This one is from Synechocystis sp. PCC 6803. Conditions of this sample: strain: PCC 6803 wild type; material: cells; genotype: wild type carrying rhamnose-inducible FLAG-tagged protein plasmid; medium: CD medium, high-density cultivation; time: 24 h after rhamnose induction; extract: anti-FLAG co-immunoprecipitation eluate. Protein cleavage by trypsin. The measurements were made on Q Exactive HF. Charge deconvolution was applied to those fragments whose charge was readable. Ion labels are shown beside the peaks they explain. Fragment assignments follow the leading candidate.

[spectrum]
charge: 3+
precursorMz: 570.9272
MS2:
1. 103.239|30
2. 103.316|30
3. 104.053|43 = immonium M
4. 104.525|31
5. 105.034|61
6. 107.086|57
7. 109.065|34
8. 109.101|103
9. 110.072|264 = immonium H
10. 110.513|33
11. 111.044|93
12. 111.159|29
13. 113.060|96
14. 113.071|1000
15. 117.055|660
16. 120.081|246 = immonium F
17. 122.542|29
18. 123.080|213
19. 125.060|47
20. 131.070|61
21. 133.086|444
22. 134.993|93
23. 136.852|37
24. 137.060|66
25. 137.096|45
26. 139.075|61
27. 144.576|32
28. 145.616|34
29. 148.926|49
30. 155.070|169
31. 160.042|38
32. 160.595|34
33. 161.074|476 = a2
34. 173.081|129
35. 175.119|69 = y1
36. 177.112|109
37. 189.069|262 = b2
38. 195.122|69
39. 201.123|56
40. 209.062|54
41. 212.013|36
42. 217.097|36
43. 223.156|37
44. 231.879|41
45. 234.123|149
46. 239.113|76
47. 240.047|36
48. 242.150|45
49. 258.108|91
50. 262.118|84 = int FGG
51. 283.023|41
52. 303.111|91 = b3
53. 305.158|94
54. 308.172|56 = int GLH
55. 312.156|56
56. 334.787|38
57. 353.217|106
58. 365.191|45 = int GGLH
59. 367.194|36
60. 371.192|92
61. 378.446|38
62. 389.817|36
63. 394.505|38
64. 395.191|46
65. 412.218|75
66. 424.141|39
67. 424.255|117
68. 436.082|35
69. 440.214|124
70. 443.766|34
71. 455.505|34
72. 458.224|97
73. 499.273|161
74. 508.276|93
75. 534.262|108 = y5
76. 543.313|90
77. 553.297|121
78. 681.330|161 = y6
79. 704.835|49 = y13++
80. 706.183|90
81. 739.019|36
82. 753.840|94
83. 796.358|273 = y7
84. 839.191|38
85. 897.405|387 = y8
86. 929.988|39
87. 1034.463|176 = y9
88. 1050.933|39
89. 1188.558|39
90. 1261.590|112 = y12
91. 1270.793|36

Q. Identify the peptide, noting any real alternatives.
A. GMNFGGLHTDFGNSTR (99%)

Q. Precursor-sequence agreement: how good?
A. Since the calculated m/z is 570.9266, the error works out to +1.0 ppm.

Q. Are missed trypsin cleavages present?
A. Missed sites: 0.